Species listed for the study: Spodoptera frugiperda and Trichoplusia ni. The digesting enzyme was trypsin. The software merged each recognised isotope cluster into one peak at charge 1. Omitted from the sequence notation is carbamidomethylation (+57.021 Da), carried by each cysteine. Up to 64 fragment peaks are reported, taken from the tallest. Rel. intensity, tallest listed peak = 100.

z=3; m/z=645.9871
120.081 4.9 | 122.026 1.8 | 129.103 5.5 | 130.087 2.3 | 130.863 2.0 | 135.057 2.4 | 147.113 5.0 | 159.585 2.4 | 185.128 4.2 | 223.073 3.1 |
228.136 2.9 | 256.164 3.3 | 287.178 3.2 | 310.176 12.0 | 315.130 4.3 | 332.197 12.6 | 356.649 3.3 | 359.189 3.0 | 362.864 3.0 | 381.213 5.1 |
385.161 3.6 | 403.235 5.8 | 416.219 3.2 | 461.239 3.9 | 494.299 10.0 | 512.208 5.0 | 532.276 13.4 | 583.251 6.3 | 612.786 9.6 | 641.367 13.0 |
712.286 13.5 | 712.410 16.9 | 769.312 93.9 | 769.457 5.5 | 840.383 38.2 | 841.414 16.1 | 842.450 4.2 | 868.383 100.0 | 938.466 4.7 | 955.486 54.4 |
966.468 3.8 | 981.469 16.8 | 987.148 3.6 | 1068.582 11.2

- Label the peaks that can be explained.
  147.113 is y1+, 310.176 is y2+, 381.213 is y3+, 494.299 is y4+, 641.367 is y5+, 712.410 is y6+, 955.486 is y8+, 1068.582 is y9+, 512.208 is b4+, 583.251 is b5+, 712.286 is b6+, 356.649 is b6++, 769.312 is b7+, 385.161 is b7++, 868.383 is b8+, 981.469 is b9+, 612.786 is b11++, 129.103 is y1-H2O+, 130.087 is y1-NH3+, 938.466 is y8-NH3+, 840.383 is a8+, 185.128 is int(LA), 228.136 is int(IN), 315.130 is int(NEA), 332.197 is int(AFL), 403.235 is int(AFLA), 461.239 is int(EAFL), 120.081 is Imm-F

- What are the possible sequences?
  [Gln->pyro-Glu]-QRDEAEGVINEAFLAYK, probability 99%

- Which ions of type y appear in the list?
  y1, y2, y3, y4, y5, y6, y8 and y9.

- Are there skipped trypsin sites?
  The chain stayed uncut after R2, which makes 1.